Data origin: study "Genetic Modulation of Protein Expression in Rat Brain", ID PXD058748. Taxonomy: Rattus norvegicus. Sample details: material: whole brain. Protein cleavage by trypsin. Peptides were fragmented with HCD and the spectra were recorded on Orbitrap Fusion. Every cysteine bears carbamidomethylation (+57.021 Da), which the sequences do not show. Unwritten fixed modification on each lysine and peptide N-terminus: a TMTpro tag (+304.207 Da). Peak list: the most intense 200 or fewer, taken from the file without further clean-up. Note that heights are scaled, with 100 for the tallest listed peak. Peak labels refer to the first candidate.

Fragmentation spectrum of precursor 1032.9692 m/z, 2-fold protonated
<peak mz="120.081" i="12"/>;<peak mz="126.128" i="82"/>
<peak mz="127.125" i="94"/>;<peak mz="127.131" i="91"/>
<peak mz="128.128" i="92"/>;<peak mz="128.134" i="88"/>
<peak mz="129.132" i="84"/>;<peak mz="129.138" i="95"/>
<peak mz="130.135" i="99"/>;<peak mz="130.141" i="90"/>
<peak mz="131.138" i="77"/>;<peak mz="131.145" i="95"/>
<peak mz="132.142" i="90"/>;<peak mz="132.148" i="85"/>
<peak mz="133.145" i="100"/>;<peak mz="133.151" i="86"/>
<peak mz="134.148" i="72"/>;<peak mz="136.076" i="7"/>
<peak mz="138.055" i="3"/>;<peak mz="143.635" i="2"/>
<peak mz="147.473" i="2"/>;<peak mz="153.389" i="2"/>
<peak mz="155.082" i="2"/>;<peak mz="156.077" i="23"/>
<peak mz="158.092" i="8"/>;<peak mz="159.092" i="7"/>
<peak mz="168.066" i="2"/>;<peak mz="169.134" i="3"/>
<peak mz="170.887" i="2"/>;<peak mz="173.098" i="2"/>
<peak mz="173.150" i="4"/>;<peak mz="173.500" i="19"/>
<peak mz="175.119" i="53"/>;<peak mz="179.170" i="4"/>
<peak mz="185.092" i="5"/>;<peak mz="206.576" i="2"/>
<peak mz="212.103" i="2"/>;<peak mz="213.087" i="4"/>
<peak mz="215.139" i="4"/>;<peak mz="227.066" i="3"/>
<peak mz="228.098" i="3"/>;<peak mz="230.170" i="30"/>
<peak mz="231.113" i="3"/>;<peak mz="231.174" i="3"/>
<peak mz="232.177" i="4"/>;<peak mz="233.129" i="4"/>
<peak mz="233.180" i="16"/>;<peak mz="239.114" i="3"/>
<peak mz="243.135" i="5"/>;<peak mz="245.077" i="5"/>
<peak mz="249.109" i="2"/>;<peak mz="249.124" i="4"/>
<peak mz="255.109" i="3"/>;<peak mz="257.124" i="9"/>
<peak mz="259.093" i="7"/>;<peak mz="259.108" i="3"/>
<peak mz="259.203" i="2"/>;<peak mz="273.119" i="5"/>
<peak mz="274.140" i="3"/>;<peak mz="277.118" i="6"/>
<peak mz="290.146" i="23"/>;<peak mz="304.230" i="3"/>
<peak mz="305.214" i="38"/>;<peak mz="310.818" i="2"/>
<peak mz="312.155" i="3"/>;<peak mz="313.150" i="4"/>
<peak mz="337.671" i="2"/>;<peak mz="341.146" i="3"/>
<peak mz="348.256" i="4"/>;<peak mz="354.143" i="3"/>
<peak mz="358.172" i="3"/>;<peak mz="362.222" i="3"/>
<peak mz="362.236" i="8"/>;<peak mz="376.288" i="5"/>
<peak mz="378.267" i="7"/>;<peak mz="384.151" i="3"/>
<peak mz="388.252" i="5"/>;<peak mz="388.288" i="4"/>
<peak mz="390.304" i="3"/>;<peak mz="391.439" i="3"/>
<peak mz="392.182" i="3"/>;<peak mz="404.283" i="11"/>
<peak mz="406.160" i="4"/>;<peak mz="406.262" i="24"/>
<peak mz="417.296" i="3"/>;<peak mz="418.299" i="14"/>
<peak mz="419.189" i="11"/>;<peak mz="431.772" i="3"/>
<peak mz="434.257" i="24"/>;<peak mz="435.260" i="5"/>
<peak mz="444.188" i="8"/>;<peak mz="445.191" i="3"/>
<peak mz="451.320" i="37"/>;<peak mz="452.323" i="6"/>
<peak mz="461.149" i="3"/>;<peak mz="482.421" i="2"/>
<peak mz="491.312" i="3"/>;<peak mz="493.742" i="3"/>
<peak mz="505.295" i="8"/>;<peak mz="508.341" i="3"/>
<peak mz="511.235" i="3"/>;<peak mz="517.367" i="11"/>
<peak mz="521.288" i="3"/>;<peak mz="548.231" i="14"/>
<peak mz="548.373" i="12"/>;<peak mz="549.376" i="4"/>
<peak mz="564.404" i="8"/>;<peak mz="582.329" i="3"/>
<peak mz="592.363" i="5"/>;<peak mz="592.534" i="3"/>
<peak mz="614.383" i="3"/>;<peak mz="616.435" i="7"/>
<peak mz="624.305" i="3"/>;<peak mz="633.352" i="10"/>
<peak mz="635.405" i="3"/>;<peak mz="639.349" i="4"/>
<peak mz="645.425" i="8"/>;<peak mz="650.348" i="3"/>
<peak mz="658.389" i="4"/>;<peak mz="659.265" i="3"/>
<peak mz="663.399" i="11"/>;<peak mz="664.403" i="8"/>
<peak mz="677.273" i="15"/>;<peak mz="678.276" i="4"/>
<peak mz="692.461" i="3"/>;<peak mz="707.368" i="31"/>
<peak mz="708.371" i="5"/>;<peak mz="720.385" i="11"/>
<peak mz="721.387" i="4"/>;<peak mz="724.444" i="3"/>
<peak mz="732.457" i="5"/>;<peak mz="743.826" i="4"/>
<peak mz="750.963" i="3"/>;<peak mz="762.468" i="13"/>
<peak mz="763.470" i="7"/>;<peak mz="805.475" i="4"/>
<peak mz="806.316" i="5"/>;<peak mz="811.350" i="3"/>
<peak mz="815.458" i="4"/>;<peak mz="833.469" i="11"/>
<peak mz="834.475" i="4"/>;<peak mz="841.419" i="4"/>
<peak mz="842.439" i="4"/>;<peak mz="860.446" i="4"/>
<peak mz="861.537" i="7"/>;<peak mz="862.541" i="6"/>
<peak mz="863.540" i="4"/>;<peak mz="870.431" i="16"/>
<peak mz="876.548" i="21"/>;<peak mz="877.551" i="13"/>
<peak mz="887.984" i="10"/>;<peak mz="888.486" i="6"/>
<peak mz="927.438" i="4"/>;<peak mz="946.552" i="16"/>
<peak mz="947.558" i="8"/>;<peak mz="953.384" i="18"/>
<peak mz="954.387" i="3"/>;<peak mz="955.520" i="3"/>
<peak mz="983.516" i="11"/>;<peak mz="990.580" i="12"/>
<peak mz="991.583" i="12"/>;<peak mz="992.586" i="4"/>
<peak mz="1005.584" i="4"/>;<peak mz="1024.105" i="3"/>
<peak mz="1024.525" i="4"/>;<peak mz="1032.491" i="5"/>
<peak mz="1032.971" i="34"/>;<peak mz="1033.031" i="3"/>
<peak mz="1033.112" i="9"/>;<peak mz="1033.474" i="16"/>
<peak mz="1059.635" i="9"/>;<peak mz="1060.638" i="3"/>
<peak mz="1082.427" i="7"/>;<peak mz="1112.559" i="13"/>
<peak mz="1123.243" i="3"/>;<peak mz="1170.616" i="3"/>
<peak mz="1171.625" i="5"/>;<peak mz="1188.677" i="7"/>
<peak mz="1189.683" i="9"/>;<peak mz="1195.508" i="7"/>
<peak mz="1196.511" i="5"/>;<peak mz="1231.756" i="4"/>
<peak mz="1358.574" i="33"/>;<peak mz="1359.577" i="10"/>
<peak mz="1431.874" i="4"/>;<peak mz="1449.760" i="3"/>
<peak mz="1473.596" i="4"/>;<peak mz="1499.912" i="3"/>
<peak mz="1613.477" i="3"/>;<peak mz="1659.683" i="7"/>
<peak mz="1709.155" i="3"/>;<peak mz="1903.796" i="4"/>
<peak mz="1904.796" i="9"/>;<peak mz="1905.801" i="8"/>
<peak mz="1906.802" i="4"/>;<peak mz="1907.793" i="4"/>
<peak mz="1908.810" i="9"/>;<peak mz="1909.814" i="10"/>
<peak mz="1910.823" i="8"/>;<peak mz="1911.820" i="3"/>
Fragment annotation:
175.119,y1 +R
290.146,y2 +D
419.189,y3 +E
548.231,y4 +E
677.273,y5 +E
806.316,y6 +E
953.384,y7 +F
1082.427,y8 +E
1195.508,y9 +L
1358.574,y10 +Y
1473.596,y11 +D
1659.683,y12 +W
406.262,b1 +T
707.368,b3 +WD
870.431,b4 +Y
983.516,b5 +L
1112.559,b6 +E
158.092,y1-17
273.119,y2-17
659.265,y5-18
378.267,a1
842.439,a4
955.520,a5
1032.971,precursor^2
392.182,internal DYL
406.160,internal EFE
120.081,immonium F
136.076,immonium Y
159.092,immonium W
305.214,intact tag
126.128,reporter ion
127.125,reporter ion
127.131,reporter ion
128.128,reporter ion
128.134,reporter ion
129.132,reporter ion
129.138,reporter ion
130.135,reporter ion
130.141,reporter ion
131.138,reporter ion
131.145,reporter ion
132.142,reporter ion
132.148,reporter ion
133.145,reporter ion
133.151,reporter ion
134.148,reporter ion
678.276,y5 iso1
708.371,b3 iso1
954.387,y7 iso1
1033.474,precursor^2 iso1
1196.511,y9 iso1
1359.577,y10 iso1
Best match: TWDYLEFEEEEDR (prob. 0.99)
Modified residues: only the fixed ones; Elemental formula: C86[13C]7H130N18[15N]2O33; Monoisotopic mass: 2063.9285 Da; Error: -2.2 ppm; Backbone bonds with an ion: 12 of 12; Protein: FKBP-associated protein, isoform CRA_a (Glmn, A6KPI8); Stretches of unproven order: none
Further peaks fit a co-eluting peptide: EAQSILLEPSQLK, charge 2, m/z 1032.61; its peaks: y1 451.320, b2 505.295, y2 564.404, b3 633.352, y3 692.461, b4 720.385, b5 833.469, y5 876.548, b6 946.552, y6 1005.584, b7 1059.635, b8 1188.677, y8 1231.756, y10 1431.874